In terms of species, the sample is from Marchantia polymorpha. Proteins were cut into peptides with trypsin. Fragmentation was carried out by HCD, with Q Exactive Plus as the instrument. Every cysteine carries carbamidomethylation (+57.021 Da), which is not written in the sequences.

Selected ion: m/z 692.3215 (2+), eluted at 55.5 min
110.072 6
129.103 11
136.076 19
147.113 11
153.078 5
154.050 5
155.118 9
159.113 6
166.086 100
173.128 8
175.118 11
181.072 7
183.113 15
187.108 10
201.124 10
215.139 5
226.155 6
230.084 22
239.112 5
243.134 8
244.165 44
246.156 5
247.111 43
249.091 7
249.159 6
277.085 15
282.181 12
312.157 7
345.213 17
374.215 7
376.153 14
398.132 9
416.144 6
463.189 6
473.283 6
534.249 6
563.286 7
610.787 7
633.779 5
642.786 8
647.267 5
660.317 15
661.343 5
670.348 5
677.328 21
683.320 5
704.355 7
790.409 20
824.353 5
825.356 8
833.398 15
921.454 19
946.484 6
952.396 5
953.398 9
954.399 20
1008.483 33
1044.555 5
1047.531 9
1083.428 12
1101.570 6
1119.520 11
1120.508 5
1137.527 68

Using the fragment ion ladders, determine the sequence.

The neutral mass is 1382.628 Da for the 2+ precursor at m/z 692.3215.

y fragments, read from the C-terminus, starting with one water and one proton (19.018):
y1 147.113: +128.095 = K
y2 244.165: +97.052 = P
y3 345.213: +101.048 = T
y5 563.286: +218.073 = a gap that fits A + M(+15.99), or M + S (order open)
y6 677.328: +114.042 = N
y7 790.409: +113.081 = L/I
y8 921.454: +131.045 = M
y9 1008.483: +87.029 = S
y10 1137.527: +129.044 = E
From the last y ion up to MH+: 246.11 = a gap that fits M(+15.99) + V (order open)

Start at 1.007 (a proton) and follow the b series from the N-terminus:
b2 247.111: +246.104 = a gap that fits M(+15.99) + V (order open)
b3 376.153: +129.042 = E
b4 463.189: +87.036 = S

Sequence with mass gaps: <gap 246.104>ESMLN<gap 218.073>TPK. L is written for L/I.

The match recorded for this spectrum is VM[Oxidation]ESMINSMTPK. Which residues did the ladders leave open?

246.104: VM[Oxidation], 246.104 by calculation
218.073: SM, 218.073 by calculation
The peptide's calculated mass is 1382.624 Da.

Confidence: 99%
Interpreted peaks:
147.113: y1
244.165: y2
345.213: y3
563.286: y5
677.328: y6
790.409: y7
921.454: y8
1008.483: y9
1137.527: y10
642.786: y11²⁺
247.111: b2
376.153: b3
463.189: b4
129.103: y1-H2O
226.155: y2-H2O
1119.520: y10-H2O
1120.508: y10-NH3
610.787: y11-CH4SO²⁺
633.779: y11-H2O²⁺
183.113: b2-CH4SO
312.157: b3-CH4SO
660.317: parent-CH4SO²⁺
683.320: parent-H2O²⁺
249.091: int M[Oxidation]E-CO
277.085: int M[Oxidation]E
Probable second peptide in the scan: SSYTIETVEAER, 2+, precursor 692.84. Ions: y1 175.118, y6 704.355, y7 833.398, y8 946.484, y9 1047.531